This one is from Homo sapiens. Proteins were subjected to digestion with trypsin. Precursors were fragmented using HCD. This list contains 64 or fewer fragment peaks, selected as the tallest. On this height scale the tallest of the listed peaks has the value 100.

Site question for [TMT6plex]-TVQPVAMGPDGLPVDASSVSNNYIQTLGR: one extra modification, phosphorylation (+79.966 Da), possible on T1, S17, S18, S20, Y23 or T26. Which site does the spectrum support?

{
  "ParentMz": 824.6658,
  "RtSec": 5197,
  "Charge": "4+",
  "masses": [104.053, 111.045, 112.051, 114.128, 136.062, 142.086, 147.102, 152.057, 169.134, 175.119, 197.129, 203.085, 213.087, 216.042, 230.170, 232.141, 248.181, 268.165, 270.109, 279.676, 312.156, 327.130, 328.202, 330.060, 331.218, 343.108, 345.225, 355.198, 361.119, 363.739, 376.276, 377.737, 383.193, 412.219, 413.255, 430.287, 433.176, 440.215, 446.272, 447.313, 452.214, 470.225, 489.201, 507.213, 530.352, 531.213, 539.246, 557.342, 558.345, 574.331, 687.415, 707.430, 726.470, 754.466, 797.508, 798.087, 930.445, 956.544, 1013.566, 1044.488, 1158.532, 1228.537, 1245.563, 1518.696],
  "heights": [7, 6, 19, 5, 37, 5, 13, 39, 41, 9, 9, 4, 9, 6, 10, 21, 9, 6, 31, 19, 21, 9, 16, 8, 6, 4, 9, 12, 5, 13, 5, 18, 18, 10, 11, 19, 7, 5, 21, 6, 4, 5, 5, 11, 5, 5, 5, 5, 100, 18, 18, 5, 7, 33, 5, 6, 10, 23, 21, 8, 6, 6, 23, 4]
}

The ion evidence from y7 at 930.445, y8 at 1044.488 and y9 at 1158.532 matches a modified Y23 and not a modification on S20. On the basis of y4 at 446.272, y5 at 574.331 and y6 at 687.415, the site that fits is Y23, not T26. Agreement with y7 at 930.445, y8 at 1044.488 and y10 at 1245.563 is found for Y23 but not for S18. Site assignment: Y23 ([TMT6plex]-TVQPVAMGPDGLPVDASSVSNNY[Phospho]IQTLGR).

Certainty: very high, 99%
Fragment annotation: 175.119 = y1, 232.141 = y2, 345.225 = y3, 446.272 = y4, 574.331 = y5, 687.415 = y6, 930.445 = y7, 1044.488 = y8, 1158.532 = y9, 1245.563 = y10, 1518.696 = y13, 331.218 = b1, 430.287 = b2, 558.345 = b3, 754.466 = b5, 956.544 = b7, 1013.566 = b8, 1228.537 = y10-NH3, 530.352 = a3, 726.470 = a5, 169.134 = internal PV-CO, 197.129 = internal PV, 203.085 = internal AM, 213.087 = internal PD, 268.165 = internal PVA, 270.109 = internal GPD, 312.156 = internal PVD, 327.130 = internal GPDG, 383.193 = internal PDGL, 470.225 = internal PVDAS, 104.053 = imm M, 216.042 = imm Y(ph), 230.170 = whole tag